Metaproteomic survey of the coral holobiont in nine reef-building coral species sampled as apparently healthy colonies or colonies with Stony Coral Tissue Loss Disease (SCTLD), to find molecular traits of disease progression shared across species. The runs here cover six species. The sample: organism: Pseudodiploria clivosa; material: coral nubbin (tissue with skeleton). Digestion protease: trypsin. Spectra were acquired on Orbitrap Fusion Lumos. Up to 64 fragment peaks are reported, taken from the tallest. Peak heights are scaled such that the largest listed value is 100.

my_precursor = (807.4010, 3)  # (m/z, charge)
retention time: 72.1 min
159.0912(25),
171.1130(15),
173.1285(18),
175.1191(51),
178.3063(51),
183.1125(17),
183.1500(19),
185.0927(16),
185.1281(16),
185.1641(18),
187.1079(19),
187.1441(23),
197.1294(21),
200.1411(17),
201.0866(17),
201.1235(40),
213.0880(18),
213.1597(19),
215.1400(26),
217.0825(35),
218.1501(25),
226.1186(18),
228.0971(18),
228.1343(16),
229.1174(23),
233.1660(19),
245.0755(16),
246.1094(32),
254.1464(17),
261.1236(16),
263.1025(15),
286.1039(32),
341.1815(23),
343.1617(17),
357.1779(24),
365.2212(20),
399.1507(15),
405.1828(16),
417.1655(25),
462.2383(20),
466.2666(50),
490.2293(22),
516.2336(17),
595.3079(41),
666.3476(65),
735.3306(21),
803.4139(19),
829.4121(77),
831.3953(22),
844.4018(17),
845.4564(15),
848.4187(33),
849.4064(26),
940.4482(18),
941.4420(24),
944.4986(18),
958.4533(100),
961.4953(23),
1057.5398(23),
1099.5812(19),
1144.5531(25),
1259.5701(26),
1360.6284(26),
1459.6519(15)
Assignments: -
Ranking: not identified
Measured neutral mass: 2419.181 Da